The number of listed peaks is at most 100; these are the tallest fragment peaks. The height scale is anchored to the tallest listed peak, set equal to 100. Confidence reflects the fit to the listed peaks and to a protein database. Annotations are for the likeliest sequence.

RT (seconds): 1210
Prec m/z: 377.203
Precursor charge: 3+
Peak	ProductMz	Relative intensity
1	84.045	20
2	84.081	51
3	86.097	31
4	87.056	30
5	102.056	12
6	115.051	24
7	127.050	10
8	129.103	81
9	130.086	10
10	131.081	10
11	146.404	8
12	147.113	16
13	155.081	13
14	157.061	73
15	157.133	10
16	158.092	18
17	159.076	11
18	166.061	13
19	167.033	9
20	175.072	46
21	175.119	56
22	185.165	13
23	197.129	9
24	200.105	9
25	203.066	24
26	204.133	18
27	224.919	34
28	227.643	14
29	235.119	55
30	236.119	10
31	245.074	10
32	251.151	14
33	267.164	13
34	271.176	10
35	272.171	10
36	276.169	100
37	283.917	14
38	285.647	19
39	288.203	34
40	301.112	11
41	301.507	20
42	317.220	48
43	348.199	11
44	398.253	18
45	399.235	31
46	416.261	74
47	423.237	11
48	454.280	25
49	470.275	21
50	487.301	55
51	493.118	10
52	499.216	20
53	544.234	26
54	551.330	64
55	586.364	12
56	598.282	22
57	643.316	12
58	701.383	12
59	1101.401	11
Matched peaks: {"175.119": "y1", "288.203": "y2", "416.261": "y3", "487.301": "y4", "586.364": "y5", "701.383": "y6", "115.051": "b1", "301.112": "b3", "544.234": "b5", "643.316": "b6", "158.092": "y1-NH3", "271.176": "y2-NH3", "398.253": "y3-H2O", "399.235": "y3-NH3", "470.275": "y4-NH3", "87.056": "a1", "84.045": "imm(E-H2O)", "84.081": "imm(K-NH3)", "86.097": "imm(L/I)", "102.056": "imm(E)"}
Ranked matches:
  (cam)-GGEKDVAQIR [40%]
  GGEK(cam)DVAQIR [20%]
  GGE(cam)KDVAQIR [15%]
Observed mass: 1128.587 Da

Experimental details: The material is from Streptomyces peucetius subsp. caesius. Proteins were digested with trypsin. Fragmentation was carried out by HCD, with Q Exactive HF as the instrument.